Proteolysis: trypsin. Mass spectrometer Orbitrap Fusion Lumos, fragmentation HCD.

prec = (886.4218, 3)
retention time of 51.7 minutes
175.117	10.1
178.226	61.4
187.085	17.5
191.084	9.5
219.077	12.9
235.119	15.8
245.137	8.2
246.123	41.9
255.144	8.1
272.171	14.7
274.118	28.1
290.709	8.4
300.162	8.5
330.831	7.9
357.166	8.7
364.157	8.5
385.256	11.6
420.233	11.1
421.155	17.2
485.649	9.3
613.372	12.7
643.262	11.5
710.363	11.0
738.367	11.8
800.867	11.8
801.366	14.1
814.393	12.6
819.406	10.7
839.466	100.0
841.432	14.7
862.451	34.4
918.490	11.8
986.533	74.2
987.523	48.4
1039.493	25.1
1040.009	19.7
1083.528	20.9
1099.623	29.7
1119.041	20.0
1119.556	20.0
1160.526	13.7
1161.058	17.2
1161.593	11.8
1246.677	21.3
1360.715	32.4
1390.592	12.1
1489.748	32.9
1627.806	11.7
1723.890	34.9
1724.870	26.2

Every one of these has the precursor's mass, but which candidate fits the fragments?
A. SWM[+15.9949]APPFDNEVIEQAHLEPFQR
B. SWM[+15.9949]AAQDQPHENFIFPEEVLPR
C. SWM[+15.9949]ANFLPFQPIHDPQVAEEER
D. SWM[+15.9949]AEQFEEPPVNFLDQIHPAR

Candidate B: SWM[+15.9949]AAQDQPHENFIFPEEVLPR. b and y ions matched: 5 for A, 17 for B, 5 for C and 5 for D.

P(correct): 99%
Matched peaks: 839.466 y7; 986.533 y8; 246.123 a2; 1723.890 y14; 862.451 y14 2+; 1489.748 y12; 1360.715 y11; 1099.623 y9; 274.118 b2; 1039.493 y17-NH3 2+; 1246.677 y10; 1083.528 y18 2+; 1119.041 y19 2+; 421.155 b3; 235.119 int(PH); 272.171 y2; 613.372 y5; 385.256 y3; 420.233 y7 2+; 175.117 y1; 255.144 y2-NH3